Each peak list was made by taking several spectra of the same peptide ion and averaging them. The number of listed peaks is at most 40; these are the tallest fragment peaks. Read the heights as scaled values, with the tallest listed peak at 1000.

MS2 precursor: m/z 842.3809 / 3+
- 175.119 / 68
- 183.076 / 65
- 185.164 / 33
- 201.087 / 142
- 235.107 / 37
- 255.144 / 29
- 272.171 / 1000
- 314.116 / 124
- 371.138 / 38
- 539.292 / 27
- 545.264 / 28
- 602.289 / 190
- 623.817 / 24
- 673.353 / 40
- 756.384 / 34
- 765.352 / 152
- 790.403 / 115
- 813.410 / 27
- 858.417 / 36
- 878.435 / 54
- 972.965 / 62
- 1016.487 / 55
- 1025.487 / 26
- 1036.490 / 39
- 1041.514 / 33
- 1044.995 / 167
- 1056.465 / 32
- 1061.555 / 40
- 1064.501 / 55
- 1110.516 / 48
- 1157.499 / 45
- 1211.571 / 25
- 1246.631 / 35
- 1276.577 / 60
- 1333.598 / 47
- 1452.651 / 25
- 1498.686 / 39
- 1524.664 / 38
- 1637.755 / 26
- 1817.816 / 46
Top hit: EAMGSTQSIM(+57.02)VGPDGELYGASDPR, good, 90%
Modifications: carbamidomethylation on M10
Elemental formula: C104H165N29O40S2
Monoisotopic mass: 2524.1210 Da
Matched intensity: 65%
Cleavages seen: 11 of 23
Source protein: Glutathione hydrolase proenzyme (ggt, P18956)
Protein positions: 548-571
Species: Escherichia coli
Stretches of unproven order: E1-A2, M3-S5, T6-V11, P13-D14, G15-E16, A20-D22
Fragment ions: y2 272.171 | y6 602.289 | y7 765.352 | b2 201.087 | b3-H2O 314.116 | y1 175.119 | b2-H2O 183.076 | y12 1276.577 | y10 1064.501 | y8 878.435 | y13 1333.598 | b4-H2O 371.138 | y2-NH3 255.144 | y5 545.264 | y19 2+ 1025.487

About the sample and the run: Species of origin: Escherichia coli. Ions fragmented via HCD.